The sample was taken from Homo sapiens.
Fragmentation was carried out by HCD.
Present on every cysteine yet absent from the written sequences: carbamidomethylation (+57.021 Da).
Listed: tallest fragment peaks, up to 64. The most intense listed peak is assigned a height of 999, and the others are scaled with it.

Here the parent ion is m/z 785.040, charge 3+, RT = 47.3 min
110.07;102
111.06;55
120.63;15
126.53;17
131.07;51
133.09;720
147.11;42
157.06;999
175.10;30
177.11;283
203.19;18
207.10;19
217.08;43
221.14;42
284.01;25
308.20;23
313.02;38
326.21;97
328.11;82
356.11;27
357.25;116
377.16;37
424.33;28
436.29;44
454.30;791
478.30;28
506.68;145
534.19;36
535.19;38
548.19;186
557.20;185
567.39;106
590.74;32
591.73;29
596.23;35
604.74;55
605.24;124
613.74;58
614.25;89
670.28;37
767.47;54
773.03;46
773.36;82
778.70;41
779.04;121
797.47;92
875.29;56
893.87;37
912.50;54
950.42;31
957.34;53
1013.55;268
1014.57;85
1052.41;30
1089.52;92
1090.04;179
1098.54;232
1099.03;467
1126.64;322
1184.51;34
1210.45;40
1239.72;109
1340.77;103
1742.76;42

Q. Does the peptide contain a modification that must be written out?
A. Yes, specifically acetylation on the N-terminus.

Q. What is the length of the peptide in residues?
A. It contains 20 residues.

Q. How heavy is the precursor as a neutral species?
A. 2352.098 Da [(m/z − 1.00728) × 3].

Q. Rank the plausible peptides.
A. [Acetyl]-DSEEDEEHTIITDTELPPLK
ID confidence: near certain, 99%

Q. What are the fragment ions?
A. 110.07 imm. H | 147.11 y1 | 217.08 a2 | 308.20 internal LPP | 356.11 b3-H2O | 357.25 y3 | 436.29 y4-H2O | 454.30 y4 | 567.39 y5 | 605.24 b10-H2O^2 | 614.25 b10^2 | 779.04 prec-H2O^3 | 797.47 y7 | 893.87 b15^2 | 912.50 y8 | 950.42 b16^2 | 1013.55 y9 | 1089.52 y19-H2O^2 | 1090.04 y19-NH3^2 | 1098.54 y19^2 | 1099.03 y19^2 M+1 | 1126.64 y10 | 1239.72 y11 | 1340.77 y12

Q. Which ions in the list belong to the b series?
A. b10, b15 and b16.

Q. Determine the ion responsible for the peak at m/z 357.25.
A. The peak at m/z 357.25 belongs to y3, i.e. the last 3 residues (PLK), charge 1+.

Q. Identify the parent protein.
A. Tissue factor pathway inhibitor (TFPI, P10646), residues 29 to 48.